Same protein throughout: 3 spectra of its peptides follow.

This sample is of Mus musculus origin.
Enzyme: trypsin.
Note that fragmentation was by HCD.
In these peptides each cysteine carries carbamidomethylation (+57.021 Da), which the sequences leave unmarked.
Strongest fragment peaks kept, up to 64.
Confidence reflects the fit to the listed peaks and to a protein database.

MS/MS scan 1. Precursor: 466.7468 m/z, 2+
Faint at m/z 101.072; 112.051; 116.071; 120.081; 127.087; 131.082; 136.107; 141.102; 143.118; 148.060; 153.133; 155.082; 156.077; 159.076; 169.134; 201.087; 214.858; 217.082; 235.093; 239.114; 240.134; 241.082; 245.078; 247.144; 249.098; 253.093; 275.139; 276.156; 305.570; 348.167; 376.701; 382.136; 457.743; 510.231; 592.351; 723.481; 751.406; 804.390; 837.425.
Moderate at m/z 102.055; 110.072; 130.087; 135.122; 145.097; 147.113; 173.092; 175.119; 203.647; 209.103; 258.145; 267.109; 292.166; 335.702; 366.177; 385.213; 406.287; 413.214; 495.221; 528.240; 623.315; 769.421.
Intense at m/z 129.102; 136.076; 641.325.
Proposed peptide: YKLDHEK (secure, 99%)
Fragment matches: imm. E 102.055, imm. H 110.072, y1-H2O 129.102, y1-NH3 130.087, imm. Y 136.076, y1 147.113, y2-H2O 258.145, b2-NH3 275.139, y2 276.156, b2 292.166, int(LDH) 366.177, y6-NH3++ 376.701, int(DHE) 382.136, y6++ 385.213, y3 413.214, precursor-H2O++ 457.743, int(LDHE) 495.221, y4-H2O 510.231, y4 528.240, y5-H2O 623.315, y5 641.325, y6-H2O 751.406, y6 769.421

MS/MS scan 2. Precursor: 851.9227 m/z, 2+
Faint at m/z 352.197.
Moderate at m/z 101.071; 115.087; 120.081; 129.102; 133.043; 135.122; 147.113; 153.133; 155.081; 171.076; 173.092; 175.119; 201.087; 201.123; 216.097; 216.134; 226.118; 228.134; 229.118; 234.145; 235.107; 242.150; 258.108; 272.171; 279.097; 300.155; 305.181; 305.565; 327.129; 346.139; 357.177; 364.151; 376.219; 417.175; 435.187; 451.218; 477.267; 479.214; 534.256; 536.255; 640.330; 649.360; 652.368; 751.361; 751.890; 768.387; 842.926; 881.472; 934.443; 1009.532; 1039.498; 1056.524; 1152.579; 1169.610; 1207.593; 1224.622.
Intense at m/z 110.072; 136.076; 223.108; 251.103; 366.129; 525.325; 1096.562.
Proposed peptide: SYDLQSQLQYTAASK (probable, 90%)
Fragment matches: imm. Q 101.071, y1-H2O 129.102, imm. Y 136.076, y1 147.113, int(TA-H2O) 155.081, int(TA) 173.092, int(DL-CO) 201.123, int(QS) 216.097, y2-H2O 216.134, a2 223.108, int(DL) 229.118, y2 234.145, int(LQ) 242.150, b2 251.103, int(YD) 279.097, y3 305.181, int(DLQ) 357.177, b3 366.129, y4 376.219, a4 451.218, y5 477.267, b4 479.214, y6 640.330, y7-NH3 751.361, y7 768.387, y8 881.472, y9 1009.532, y10 1096.562, y11-NH3 1207.593, y11 1224.622

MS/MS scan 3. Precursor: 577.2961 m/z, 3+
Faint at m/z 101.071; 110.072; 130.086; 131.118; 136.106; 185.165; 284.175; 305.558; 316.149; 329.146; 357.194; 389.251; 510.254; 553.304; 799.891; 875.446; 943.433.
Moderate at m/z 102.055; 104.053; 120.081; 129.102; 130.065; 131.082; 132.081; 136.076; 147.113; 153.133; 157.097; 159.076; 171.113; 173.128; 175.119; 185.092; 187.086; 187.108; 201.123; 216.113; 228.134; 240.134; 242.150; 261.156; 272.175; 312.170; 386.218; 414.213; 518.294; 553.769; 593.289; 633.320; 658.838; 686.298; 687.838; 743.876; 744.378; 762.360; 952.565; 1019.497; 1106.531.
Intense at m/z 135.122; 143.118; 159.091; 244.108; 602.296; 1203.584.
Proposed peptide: GIGWIPSGSLEDEKNK (secure, 99%)
Fragment matches: imm. E 102.055, y1-H2O 129.102, y1-NH3 130.086, y2++ 131.082, a2 143.118, y1 147.113, int(PS-CO) 157.097, imm. W 159.091, b2 171.113, int(SL-CO) 173.128, int(PS) 185.092, int(SL) 201.123, int(GW-CO) 216.113, b3 228.134, int(GW) 244.108, y2 261.156, int(PSGS) 329.146, int(IGW) 357.194, a4 386.218, y3 389.251, b4 414.213, y9++ 510.254, y4 518.294, y10++ 553.769, y11-H2O++ 593.289, y11++ 602.296, y5 633.320, y12++ 658.838, y6 762.360, y7 875.446, y9 1019.497, y10 1106.531, y11 1203.584

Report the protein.
Nebulin (Neb, A0A571BF58).